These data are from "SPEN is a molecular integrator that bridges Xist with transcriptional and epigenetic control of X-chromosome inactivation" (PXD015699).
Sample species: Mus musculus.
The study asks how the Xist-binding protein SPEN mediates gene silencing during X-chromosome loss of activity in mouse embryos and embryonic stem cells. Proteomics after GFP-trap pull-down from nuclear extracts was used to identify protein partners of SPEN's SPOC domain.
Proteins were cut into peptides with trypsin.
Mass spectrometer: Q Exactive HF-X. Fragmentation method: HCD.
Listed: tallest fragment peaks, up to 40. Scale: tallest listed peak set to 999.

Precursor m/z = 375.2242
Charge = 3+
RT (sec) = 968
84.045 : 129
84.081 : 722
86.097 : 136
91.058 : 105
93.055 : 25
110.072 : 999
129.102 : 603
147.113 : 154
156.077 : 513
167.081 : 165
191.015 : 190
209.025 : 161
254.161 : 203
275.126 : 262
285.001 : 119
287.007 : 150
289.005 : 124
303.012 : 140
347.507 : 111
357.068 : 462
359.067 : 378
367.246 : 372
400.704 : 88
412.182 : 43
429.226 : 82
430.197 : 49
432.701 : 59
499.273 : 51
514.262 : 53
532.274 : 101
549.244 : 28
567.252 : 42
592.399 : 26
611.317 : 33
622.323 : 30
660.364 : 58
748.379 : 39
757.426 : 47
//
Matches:
#1 RPLPKEQQK (0.99)
Modified residues: none
Chemical formula: C49H86N16O14
Precursor error: -0.2 ppm
Cleavages seen: 5 of 8
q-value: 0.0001
Protein: Cyclin-dependent kinases regulatory subunit 2 (Cks2, P56390)
Organism: Mus musculus
Measured neutral mass: 1122.651 Da
Residues the ladder does not order: R1-P2, E6-Q8
Fragment matches: immonium K-NH3 = 84.081; y1-H2O = 129.102; b3 = 367.246; b2 = 254.161; y1 = 147.113; immonium L/I = 86.097; immonium E-H2O = 84.045; y4 = 532.274; y5 = 660.364; y4-H2O = 514.262; y6 = 757.426; b5 = 592.399